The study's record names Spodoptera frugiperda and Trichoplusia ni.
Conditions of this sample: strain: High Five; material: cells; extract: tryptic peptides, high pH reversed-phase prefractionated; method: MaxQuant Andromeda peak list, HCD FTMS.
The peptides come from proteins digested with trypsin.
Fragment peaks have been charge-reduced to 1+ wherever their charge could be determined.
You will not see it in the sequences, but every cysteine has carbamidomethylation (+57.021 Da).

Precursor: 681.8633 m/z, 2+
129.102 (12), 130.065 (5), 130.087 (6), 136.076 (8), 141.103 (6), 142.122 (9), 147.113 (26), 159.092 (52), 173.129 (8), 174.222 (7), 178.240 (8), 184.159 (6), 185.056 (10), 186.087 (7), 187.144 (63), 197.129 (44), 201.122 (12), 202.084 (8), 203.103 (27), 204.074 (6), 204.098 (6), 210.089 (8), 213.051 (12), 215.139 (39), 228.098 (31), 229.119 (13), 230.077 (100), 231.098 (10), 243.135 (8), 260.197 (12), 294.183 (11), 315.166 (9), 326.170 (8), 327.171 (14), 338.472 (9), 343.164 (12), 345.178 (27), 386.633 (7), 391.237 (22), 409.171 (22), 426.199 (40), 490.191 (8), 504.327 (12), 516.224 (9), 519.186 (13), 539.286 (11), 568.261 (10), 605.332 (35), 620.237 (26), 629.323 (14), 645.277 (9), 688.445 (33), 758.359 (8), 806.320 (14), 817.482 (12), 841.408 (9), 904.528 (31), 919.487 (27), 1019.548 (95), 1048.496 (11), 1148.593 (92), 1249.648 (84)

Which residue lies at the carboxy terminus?
Lysine, K.

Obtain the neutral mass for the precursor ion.
The value is 1361.712 Da, the product of (m/z − 1.00728) and 2.

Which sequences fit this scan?
- ITEDSEALLMIK	99%

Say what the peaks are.
y1-H2O (129.10), y1-NH3 (130.09), y1 (147.11), a2 (187.14), b2-H2O (197.13), internal-TE-CO (203.10), b2 (215.14), internal-TE (231.10), y2 (260.20), b3-H2O (326.17), y3 (391.24), y4 (504.33), y6 (688.45), y7 (817.48), b8-H2O (841.41), y8 (904.53), y9 (1019.55), y10 (1148.59), y11 (1249.65)

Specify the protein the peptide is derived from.
Uncharacterized protein LOC113500622 (LOC113500622, A0A7E5WAQ2, Trichoplusia ni), residues 82 to 93.